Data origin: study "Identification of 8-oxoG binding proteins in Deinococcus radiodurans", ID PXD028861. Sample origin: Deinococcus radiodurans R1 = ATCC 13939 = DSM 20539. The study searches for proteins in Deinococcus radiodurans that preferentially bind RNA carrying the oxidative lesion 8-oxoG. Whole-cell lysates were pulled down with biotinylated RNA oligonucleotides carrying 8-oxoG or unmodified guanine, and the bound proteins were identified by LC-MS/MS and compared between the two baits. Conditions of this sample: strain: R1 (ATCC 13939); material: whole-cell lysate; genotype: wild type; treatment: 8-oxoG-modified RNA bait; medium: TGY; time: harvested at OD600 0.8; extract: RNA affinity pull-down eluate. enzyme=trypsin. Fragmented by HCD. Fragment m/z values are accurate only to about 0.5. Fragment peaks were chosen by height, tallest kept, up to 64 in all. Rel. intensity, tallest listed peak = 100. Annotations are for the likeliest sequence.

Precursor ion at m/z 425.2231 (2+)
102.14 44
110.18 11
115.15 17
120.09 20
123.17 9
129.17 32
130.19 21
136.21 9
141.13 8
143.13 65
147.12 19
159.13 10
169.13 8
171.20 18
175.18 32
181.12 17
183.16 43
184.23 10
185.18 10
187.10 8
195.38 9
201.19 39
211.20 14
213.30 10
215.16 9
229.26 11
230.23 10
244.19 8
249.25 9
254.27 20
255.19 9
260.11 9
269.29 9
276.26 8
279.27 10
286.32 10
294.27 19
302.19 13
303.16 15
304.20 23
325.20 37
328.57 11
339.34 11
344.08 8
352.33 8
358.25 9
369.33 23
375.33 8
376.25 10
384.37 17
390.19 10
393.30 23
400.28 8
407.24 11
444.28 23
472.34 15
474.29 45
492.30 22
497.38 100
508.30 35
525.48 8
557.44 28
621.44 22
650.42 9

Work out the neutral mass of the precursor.
The calculation (m/z − 1.00728) × 2 returns 848.432 Da.

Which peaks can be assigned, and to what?
m/z 147.12: y1 +K
m/z 294.27: y2 +M(+15.99)
m/z 393.30: y3 +V
m/z 508.30: y4 +D
m/z 621.44: y5 +L
m/z 229.26: b2 +EV
m/z 129.17: y1-H2O
m/z 375.33: y3-H2O
m/z 376.25: y3-NH3
m/z 211.20: b2-H2O
m/z 102.14: a1
m/z 201.19: a2

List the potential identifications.
EVLDVM(+15.99)K
How sure: 0.99
Not ruled out: none

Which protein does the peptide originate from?
Amino acid ABC transporter, ATP-binding protein (DR_1648, Q9RTV6), residues 197 to 203.

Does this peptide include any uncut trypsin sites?
Zero missed sites.

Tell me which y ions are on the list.
y1, y2, y3, y4 and y5.

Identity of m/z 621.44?
m/z: 621.44 | Ion: y5 | Description: the last 5 residues (LDVMK), charge 1+